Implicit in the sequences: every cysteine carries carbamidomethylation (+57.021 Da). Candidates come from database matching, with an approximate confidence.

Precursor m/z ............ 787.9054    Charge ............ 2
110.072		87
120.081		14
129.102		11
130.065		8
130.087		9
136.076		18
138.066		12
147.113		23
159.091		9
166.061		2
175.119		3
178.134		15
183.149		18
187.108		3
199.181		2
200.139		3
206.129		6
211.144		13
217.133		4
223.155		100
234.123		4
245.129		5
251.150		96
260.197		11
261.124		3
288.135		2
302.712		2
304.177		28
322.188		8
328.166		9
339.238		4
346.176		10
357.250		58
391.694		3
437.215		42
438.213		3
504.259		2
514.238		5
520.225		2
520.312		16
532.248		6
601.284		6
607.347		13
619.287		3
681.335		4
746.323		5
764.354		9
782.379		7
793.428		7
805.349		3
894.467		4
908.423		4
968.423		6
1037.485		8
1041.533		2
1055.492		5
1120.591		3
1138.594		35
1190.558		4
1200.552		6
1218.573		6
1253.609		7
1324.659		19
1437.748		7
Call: HLADPFTWSYPLK (confidence 99%)
Mods: none
Elemental formula: C77H107N17O19
Theoretical neutral mass: 1573.7929 Da
Mass error: +2.1 ppm
Explained intensity: 87%
Backbone bonds with an ion: 12 of 12
Species: Caenorhabditis elegans
Precursor neutral mass: 1573.796 Da
Order taken from the database: none
Explained peaks:
223.155,a2+
251.150,b2+
110.072,H immonium
357.250,y3+
437.215,b4+
1138.594,y9+
304.177,b3-H2O+
147.113,y1+
1324.659,y11+
136.076,Y immonium
183.149,int. PL-CO
520.312,y4+
120.081,F immonium
607.347,y5+
211.144,int. PL
260.197,y2+
129.102,y1-H2O+
346.176,int. PFT
130.087,y1-NH3+
328.166,int. PFT-H2O
159.091,W immonium
322.188,b3+
1037.485,b9-H2O+
1253.609,y10+
1437.748,y12+
782.379,b7+
793.428,y6+
1200.552,b10-H2O+
1218.573,b10+
245.129,int. PF
1055.492,b9+
339.238,y3-H2O+
681.335,b6+
894.467,y7+
217.133,int. PF-CO
1190.558,a10+
391.694,b7++
261.124,int. YP
619.287,int. PFTWS
1120.591,y9-H2O+
288.135,int. TW
1041.533,y8+

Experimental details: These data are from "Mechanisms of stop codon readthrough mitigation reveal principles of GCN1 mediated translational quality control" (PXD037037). The study's record names Caenorhabditis elegans and Homo sapiens. The sample was digested using trypsin. Precursors were fragmented using HCD; instrument: Q Exactive HF.